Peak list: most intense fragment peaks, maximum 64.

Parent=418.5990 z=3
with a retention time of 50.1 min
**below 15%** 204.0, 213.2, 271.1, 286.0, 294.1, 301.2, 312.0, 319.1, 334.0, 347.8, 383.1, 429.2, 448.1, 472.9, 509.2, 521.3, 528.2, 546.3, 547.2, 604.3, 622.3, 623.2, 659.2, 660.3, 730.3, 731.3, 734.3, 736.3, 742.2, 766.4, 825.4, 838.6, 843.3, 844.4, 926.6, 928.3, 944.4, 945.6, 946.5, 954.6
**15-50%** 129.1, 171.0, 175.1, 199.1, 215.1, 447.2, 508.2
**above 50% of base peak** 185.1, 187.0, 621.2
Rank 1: VIPTLALVKDGK
ID confidence: secure
Not ruled out: none
Molecular formula: C58H104N14O16; Explained intensity: 54%; Bonds covered: 9 of 11; Measured neutral mass: 1252.775 Da
Peaks accounted for:
m/z 129.1: y1-18
m/z 185.1: a2
m/z 187.0: y2-17
m/z 204.0: y2
m/z 213.2: b2
m/z 301.2: y3-18
m/z 319.1: y3
m/z 383.1: a4
m/z 429.2: y4-18
m/z 447.2: y4
m/z 448.1: y4 iso1
m/z 472.9: y9^2
m/z 521.3: y10^2
m/z 528.2: y5-18
m/z 546.3: y5
m/z 547.2: y5 iso1
m/z 659.2: y6
m/z 660.3: y6 iso1
m/z 730.3: y7
m/z 843.3: y8
m/z 844.4: y8 iso1
m/z 944.4: y9
m/z 945.6: y9 iso1

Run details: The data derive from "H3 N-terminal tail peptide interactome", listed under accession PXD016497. Taxon: Xenopus laevis. The peptides come from proteins digested with trypsin. Instrument: Orbitrap Fusion, HCD. The fragment scans are low resolution (about ±0.5 m/z).